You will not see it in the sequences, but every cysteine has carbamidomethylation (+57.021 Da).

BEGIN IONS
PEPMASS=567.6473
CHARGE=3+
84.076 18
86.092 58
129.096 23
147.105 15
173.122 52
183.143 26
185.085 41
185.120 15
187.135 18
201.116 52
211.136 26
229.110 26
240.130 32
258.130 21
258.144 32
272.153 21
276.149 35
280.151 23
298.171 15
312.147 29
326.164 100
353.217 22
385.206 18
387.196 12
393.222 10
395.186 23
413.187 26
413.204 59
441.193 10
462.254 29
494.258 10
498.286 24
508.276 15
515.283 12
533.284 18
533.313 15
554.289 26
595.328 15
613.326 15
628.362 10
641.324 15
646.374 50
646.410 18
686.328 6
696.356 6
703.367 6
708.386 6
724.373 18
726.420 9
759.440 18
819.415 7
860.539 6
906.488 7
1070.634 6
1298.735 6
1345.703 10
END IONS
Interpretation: TVSPLDIDTIIASVEK, probability 90%
Formula: C75H129N17O27 | Precursor error: -2.5 ppm | Share of listed intensity explained: 21% | Backbone bonds with an ion: 7 of 15 | Protein match: Pyruvate dehydrogenase E1 component subunit beta (pdhB, P21882) | Precursor neutral mass: 1699.920 Da
Matched peaks: y6 at 646.374 | y2 at 276.149 | y2-H2O at 258.144 | y4 at 462.254 | b5 at 498.286 | b4 at 385.206 | y5 at 533.284 | b6 at 613.326 | y5-H2O at 515.283 | y6-H2O at 628.362 | b7-H2O at 708.386 | y12-H2O at 1298.735

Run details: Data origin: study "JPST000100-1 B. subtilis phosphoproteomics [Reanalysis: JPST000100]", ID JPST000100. Taxon: Bacillus subtilis. The sample: extract: phosphopeptide enrichment. Enzyme: trypsin. The instrument was TripleTOF 5600.